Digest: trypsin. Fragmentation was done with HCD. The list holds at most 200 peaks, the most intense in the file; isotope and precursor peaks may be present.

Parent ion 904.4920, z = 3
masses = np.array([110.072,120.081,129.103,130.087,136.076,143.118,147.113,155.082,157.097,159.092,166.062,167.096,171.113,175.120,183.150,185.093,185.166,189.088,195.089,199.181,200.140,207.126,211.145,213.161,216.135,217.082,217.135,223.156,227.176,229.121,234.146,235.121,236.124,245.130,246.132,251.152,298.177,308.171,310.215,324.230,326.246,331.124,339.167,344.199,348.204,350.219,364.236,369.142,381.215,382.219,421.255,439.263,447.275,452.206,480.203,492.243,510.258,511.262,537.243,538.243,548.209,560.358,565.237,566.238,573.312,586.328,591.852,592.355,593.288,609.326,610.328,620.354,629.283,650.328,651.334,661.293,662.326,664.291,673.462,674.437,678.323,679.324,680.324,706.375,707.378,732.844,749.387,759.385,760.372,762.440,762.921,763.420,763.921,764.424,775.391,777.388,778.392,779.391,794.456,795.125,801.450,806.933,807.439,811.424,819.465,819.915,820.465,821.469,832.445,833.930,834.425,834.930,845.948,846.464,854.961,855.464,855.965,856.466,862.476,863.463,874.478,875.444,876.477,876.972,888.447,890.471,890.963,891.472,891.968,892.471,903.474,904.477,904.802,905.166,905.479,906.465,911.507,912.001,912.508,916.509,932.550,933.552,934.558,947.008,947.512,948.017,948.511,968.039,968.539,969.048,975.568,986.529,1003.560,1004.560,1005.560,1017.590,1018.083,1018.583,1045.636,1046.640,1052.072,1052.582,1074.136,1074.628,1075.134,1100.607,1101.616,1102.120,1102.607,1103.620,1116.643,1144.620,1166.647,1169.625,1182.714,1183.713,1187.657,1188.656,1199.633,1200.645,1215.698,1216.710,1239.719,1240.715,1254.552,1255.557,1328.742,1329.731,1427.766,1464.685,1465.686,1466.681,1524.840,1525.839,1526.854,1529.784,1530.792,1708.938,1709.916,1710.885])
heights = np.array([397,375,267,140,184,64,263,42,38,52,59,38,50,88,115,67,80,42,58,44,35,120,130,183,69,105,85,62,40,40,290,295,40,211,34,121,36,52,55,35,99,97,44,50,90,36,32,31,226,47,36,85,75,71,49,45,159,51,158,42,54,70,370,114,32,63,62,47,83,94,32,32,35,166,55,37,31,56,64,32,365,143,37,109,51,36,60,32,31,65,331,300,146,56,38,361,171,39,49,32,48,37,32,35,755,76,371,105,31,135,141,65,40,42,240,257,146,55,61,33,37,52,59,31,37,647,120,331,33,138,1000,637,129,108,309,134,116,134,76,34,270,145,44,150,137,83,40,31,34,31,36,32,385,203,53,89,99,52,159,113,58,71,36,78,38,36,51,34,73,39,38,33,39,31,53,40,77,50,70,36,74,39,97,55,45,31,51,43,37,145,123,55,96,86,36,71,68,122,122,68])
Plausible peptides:
* SENPHIVILPSPGMGHLIPLVEFSK: very high, 99%
Molecular formula: C125H199N31O34S
Calculated monoisotopic mass: 2710.4516 Da
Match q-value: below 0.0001
Precursor neutral mass: 2710.454 Da
Fragment matches:
110.072,Imm-H
120.081,Imm-F
129.103,y1-H2O
130.087,y1-NH3
147.113,y1
155.082,internal PG
157.097,internal PS-CO
183.150,internal LP-CO
185.093,internal PS
185.166,internal IV-CO
189.088,a2
195.089,internal GH
199.181,internal IL-CO
207.126,internal PH-CO
211.145,internal LP
213.161,internal IV
216.135,y2-H2O
217.082,b2
223.156,internal HI-CO
227.176,internal IL
229.121,internal VE
234.146,y2
235.121,internal PH
236.124,internal PH 13C
251.152,internal HI
298.177,internal LPS
308.171,internal GHL
310.215,internal PLV
324.230,internal ILP
326.246,internal IVI
331.124,b3
339.167,internal PSPG
348.204,internal PHI
350.219,internal HIV
364.236,internal HLI
381.215,y3
382.219,y3 13C
421.255,internal GHLI
447.275,internal PHIV
480.203,internal PGMGH
492.243,y4-H2O
510.258,y4
511.262,y4 13C
537.243,a5
538.243,a5 13C
548.209,b5-NH3
560.358,internal PHIVI
565.237,b5
566.238,b5 13C
586.328,internal PLVEF
591.852,y10++
592.355,y10++ 13C
593.288,internal PGMGHL
609.326,y5
610.328,y5 13C
620.354,y11++
650.328,a6
651.334,a6 13C
661.293,b6-NH3
678.323,b6
679.324,b6 13C
680.324,b6 13C2
759.385,b7-H2O
760.372,b7-NH3
762.921,y14++
763.420,y14++ 13C
763.921,y14++ 13C2
764.424,y14++ 13C3
777.388,b7
778.392,b7 13C
779.391,b7 13C2
794.456,y22+++
801.450,y7-H2O
819.465,y7
820.465,y7 13C
821.469,y7 13C2
833.930,b16++
834.425,b16++ 13C
834.930,b16++ 13C2
845.948,y16-H2O++
854.961,y16++
855.464,y16++ 13C
855.965,y16++ 13C2
856.466,y16++ 13C3
862.476,a8
890.471,b8
891.472,b8 13C
892.471,b8 13C2
911.507,y17++
912.001,y17++ 13C
912.508,y17++ 13C2
932.550,y8
933.552,y8 13C
934.558,y8 13C2
947.008,b18++
947.512,b18++ 13C
948.017,b18++ 13C2
948.511,b18++ 13C3
968.039,y18++
968.539,y18++ 13C
969.048,y18++ 13C2
975.568,a9
986.529,b9-NH3
1003.560,b9
1004.560,b9 13C
1005.560,b9 13C2
1017.590,y19++
1018.083,y19++ 13C
1018.583,y19++ 13C2
1045.636,y9
1046.640,y9 13C
1052.072,b20++
1052.582,b20++ 13C
1074.136,y20++
1100.607,b10
1101.616,b21++
1102.120,b21++ 13C
1169.625,b11-H2O
1187.657,b11
1188.656,b11 13C
1239.719,y11
1240.715,y11 13C
1427.766,y13
1524.840,y14
1525.839,y14 13C
1526.854,y14 13C2
1529.784,b15
1530.792,b15 13C
1708.938,y16